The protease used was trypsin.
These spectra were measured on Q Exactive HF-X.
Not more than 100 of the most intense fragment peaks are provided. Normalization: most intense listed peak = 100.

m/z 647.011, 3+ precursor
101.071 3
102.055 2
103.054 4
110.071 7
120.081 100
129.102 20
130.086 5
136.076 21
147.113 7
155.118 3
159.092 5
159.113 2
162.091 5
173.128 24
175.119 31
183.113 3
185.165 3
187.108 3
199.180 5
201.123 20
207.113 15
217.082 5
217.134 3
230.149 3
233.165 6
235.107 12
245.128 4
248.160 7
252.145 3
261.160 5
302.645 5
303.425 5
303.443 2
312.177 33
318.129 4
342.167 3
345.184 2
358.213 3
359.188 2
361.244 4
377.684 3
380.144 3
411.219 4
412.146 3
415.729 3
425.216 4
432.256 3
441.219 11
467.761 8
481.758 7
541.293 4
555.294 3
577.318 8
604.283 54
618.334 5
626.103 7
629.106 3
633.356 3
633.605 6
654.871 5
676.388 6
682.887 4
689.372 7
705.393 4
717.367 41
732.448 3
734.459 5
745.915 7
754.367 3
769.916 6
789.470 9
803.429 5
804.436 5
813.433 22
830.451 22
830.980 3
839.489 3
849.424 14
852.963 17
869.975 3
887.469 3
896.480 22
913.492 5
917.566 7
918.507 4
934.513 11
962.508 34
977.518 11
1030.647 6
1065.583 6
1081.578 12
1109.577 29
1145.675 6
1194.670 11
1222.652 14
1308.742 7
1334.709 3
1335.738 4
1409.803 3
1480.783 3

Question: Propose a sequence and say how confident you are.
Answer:
1. FSVDRPFLFLIYEHR, 99%

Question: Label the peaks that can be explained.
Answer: 175.119: y1, 312.177: y2, 441.219: y3, 604.283: y4, 302.645: y4^2, 717.367: y5, 359.188: y5^2, 830.451: y6, 415.729: y6^2, 977.518: y7, 745.915: y11^2, 803.429: y12^2, 852.963: y13^2, 896.480: y14^2, 235.107: b2, 849.424: b7, 425.216: b7^2, 962.508: b8, 481.758: b8^2, 1109.577: b9, 555.294: b9^2, 1222.652: b10, 1335.738: b11, 887.469: y14-H2O^2, 207.113: a2, 934.513: a8, 1081.578: a9, 1194.670: a10, 159.113: internal-SV-CO, 187.108: internal-SV, 217.134: internal-PF-CO, 233.165: internal-FL-CO, 245.128: internal-PF, 261.160: internal-FL, 358.213: internal-PFL, 102.055: imm(E), 110.071: imm(H), 120.081: imm(F), 136.076: imm(Y)